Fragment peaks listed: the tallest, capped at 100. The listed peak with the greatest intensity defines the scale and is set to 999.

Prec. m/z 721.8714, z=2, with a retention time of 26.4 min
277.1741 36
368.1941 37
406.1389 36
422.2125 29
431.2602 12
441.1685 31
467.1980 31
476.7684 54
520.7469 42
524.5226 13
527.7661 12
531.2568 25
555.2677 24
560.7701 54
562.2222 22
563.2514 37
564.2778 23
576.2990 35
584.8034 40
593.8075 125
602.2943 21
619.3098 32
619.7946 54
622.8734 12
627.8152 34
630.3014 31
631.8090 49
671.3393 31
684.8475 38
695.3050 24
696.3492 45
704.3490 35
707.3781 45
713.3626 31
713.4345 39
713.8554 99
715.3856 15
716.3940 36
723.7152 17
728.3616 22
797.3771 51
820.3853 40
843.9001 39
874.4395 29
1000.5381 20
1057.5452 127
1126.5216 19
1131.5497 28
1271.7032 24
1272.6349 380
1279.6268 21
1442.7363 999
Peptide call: GLSQGGEVHFNGIK [fairly high]
Elemental formula: C63H99N19O20; Monoisotopic mass: 1441.7314 Da; Precursor error: -2.2 ppm; Matched intensity: 55%; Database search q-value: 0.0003
Assigned peaks:
* 368.1941 = b4-H2O
* 431.2602 = y4
* 627.8152 = y12-H2O++
* 684.8475 = y13-NH3++
* 713.3626 = precursor-NH3++
* 715.3856 = y6
* 728.3616 = b8
* 1000.5381 = y9
* 1057.5452 = y10
* 1126.5216 = b11
* 1272.6349 = y12
* 1279.6268 = b13-NH3
* 1442.7363 = precursor

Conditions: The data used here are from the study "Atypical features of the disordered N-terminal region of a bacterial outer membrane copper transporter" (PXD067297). The sample under study is from Caulobacter vibrioides NA1000. Conditions of this sample: strain: NA1000; medium: PYE. Digest: trypsin. The instrument used was timsTOF Pro.